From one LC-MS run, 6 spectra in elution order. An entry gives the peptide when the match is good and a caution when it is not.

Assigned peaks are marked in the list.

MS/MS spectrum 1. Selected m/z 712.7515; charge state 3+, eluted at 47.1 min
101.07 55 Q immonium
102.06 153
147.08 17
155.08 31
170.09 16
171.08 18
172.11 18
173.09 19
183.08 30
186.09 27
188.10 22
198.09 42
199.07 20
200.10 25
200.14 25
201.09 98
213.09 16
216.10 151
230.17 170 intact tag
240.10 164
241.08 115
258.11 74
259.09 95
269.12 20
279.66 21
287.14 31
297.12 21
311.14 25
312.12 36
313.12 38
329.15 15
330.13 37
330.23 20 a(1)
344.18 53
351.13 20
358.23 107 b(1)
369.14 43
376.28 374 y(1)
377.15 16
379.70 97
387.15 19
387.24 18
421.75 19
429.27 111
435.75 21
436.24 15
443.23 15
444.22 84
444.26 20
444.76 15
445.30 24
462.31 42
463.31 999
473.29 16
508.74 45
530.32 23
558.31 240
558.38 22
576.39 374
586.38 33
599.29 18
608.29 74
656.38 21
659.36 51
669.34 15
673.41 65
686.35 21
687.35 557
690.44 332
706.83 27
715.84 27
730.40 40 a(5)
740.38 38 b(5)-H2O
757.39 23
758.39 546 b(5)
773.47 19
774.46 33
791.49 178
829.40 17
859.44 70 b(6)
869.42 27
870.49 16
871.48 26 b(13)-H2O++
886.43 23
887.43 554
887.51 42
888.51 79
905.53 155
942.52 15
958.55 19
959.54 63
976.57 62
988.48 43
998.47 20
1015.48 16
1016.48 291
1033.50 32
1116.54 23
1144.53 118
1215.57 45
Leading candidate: [TMT6plex]-QDTPSTLPLHRRQK[TMT6plex] with an M+1 precursor
Confidence: 0.20
Not ruled out: [TMT6plex]-TVSNDATDK[TMT6plex]GLISK[TMT6plex] (confidence 0.05)

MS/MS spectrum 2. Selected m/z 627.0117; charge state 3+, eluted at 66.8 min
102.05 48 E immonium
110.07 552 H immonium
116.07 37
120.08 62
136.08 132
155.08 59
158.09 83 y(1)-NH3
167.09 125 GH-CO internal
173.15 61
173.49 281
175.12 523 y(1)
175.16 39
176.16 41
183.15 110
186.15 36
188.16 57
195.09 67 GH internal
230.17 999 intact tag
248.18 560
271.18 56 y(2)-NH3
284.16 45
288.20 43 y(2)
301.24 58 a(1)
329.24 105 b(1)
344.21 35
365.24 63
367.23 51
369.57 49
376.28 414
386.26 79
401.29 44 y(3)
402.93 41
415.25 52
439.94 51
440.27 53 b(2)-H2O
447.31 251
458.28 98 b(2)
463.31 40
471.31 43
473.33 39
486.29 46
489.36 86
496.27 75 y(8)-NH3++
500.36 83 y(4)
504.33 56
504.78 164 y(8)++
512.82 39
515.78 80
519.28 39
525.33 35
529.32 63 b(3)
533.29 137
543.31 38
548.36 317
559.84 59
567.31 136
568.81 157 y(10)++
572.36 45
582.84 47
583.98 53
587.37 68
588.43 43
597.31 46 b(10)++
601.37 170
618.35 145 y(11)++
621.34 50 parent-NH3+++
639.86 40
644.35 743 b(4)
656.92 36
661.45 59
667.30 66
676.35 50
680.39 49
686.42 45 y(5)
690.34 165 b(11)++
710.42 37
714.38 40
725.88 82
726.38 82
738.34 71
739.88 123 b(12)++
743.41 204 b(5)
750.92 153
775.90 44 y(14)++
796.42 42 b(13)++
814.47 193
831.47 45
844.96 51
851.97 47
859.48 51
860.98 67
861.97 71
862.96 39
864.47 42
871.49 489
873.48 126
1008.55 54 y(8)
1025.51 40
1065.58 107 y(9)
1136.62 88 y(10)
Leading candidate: [TMT6plex]-VEADVAGHGQE[Carbamidomethyl]VLIR
Confidence: 0.90

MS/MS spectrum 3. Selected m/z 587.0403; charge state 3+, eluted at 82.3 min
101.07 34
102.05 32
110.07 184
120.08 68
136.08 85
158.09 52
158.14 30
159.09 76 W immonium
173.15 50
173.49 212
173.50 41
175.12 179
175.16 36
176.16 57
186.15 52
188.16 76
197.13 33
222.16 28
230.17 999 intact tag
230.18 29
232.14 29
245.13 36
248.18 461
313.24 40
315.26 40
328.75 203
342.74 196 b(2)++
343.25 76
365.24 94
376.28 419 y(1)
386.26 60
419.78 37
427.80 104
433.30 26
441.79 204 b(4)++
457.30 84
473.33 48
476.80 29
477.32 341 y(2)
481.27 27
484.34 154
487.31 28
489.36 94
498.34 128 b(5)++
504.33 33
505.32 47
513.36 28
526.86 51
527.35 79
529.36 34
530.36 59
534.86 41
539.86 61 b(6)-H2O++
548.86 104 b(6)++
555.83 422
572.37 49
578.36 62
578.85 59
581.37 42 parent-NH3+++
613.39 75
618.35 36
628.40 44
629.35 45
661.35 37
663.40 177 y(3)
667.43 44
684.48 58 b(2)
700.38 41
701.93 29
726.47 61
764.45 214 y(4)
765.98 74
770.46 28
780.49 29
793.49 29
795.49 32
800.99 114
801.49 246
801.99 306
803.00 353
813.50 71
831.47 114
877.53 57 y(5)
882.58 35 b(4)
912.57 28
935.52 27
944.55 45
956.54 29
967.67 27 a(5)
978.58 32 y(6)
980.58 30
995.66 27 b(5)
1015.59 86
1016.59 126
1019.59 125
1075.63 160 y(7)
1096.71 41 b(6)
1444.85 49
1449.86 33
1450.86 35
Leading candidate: [TMT6plex]-PK[TMT6plex]PTITWTK[TMT6plex]
Confidence: 0.99

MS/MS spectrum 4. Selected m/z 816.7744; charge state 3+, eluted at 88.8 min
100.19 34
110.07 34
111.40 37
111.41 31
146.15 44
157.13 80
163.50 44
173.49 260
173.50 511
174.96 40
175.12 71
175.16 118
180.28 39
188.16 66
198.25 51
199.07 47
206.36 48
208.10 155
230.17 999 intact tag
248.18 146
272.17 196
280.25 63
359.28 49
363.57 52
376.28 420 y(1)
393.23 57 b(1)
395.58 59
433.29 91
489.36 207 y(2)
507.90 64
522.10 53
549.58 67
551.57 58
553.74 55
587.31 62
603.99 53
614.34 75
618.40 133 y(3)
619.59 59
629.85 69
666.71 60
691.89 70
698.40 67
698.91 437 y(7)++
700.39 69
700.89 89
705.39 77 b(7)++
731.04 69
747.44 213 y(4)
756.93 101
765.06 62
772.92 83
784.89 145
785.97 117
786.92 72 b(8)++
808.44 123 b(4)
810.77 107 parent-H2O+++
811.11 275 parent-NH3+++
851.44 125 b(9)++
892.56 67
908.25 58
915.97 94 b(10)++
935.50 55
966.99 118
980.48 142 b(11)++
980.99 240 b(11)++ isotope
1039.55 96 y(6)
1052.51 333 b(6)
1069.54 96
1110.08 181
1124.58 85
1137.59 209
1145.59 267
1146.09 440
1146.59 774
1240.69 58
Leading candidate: [TMT6plex]-YSQK[Lactyl]EDK[TMT6plex]YEEEIK[TMT6plex]
Confidence: 0.70

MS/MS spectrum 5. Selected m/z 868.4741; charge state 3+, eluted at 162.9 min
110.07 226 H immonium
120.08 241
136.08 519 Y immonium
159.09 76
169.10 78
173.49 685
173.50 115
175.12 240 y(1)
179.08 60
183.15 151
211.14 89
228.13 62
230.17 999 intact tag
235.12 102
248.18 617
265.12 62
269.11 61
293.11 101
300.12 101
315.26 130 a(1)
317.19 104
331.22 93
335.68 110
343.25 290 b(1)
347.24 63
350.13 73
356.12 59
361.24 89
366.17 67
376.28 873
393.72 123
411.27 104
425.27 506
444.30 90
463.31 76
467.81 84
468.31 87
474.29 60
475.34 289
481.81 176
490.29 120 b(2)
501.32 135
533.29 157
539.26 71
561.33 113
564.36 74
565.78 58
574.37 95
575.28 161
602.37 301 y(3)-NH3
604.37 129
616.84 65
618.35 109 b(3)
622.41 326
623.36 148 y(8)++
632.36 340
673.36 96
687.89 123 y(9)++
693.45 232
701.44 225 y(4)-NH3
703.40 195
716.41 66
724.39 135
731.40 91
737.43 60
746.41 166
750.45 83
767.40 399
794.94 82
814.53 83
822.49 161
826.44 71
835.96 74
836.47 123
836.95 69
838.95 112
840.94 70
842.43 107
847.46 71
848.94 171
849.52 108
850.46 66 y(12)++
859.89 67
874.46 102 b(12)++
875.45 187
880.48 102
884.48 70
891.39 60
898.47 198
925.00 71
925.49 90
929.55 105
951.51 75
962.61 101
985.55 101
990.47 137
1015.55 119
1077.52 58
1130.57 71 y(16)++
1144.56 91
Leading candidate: [TMT6plex]-LM[Oxidation]QEREVPEYLNHVSK[TMT6plex]R with an M+1 precursor
Confidence: 0.25

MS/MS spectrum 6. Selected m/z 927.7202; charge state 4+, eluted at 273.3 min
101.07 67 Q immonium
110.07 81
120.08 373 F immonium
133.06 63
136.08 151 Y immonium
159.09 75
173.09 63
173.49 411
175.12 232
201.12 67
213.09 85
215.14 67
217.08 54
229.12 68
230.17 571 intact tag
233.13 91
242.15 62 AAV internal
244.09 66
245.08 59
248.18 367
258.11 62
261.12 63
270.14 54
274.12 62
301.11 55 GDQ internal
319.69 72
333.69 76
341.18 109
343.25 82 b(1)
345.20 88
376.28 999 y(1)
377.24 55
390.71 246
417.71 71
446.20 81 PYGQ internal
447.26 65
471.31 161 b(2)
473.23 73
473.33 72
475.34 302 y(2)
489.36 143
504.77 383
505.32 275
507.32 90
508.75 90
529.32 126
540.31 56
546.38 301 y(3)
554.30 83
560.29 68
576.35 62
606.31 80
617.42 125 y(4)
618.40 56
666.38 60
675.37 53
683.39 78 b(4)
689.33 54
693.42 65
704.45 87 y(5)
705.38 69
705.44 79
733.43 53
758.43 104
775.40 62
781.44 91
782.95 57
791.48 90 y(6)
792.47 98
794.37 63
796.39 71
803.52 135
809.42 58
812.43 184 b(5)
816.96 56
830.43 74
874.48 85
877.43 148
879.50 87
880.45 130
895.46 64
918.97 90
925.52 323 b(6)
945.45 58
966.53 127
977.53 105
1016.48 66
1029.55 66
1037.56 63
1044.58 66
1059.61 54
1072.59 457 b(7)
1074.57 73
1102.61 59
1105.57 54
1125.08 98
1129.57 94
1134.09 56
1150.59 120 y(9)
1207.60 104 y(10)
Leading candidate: [TMT6plex]-LQPDELFPYGQSLGDQLLQEGDDESSAAVK[TMT6plex]
Confidence: 0.90

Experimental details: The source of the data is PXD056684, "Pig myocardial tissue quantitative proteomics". Organism of origin: Sus scrofa domesticus. The sample: strain: Large White; material: myocardial tissue. Protein cleavage by trypsin. Setup: Orbitrap Fusion, HCD.